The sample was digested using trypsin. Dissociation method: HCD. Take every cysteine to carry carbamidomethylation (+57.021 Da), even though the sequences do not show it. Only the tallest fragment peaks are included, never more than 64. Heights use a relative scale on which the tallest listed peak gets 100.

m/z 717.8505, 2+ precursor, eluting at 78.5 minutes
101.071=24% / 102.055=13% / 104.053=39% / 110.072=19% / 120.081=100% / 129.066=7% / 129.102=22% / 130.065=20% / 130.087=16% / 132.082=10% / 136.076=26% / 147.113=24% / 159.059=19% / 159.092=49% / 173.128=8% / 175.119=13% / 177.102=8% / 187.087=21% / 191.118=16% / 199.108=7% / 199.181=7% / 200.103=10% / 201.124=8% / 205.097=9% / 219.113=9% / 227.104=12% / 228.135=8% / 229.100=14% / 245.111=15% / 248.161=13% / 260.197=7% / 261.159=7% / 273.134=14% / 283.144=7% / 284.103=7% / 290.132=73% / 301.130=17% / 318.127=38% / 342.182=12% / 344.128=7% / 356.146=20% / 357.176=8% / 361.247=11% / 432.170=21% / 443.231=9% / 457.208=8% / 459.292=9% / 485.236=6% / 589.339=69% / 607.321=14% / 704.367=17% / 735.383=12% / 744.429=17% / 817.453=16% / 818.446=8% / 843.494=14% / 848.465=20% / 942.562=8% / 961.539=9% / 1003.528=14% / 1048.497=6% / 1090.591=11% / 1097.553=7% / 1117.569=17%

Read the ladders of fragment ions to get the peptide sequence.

Precursor (2+) at m/z 717.8505: neutral mass 1433.686 Da.

Here is the y series, read from the C-terminus and starting from water plus a proton (19.018):
y1 147.113: +128.095 = K
y2 248.161: +101.048 = T
y3 361.247: +113.086 = L/I
y5 589.339: +228.092 = a mass that would fit D + L/I, or E + V, or M + P, or N + N
y6 704.367: +115.028 = D
y7 817.453: +113.086 = L/I
y8 1003.528: +186.075 = W
y9 1117.569: +114.041 = N
The last y ion falls 317.12 short of MH+, which corresponds to a mass that would fit M + W

b ions: N-terminus first, starting mass one proton (1.007):
b2 318.127: +317.120 = a mass that would fit M + W
b3 432.170: +114.043 = N

Sequence with mass gaps: {317.120}NWLD{228.092}LTK. L stands for leucine or isoleucine, which have the same mass.

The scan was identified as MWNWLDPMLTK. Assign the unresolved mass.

- MW: calculated 317.120, observed 317.120
- PM: calculated 228.093, observed 228.092
Peptide mass: 1433.684 Da (calculated).

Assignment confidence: almost certain
Peak labels:
| m/z | ion |
|---|---|
| 147.113 | y_1 |
| 248.161 | y_2 |
| 361.247 | y_3 |
| 589.339 | y_5 |
| 704.367 | y_6 |
| 817.453 | y_7 |
| 1003.528 | y_8 |
| 1117.569 | y_9 |
| 318.127 | b_2 |
| 432.170 | b_3 |
| 129.102 | y_1-H2O |
| 130.087 | y_1-NH3 |
| 290.132 | a_2 |
| 342.182 | internal-PML |
| 344.128 | internal-DPM |
| 443.231 | internal-PMLT |
| 104.053 | imm M |
| 159.092 | imm W |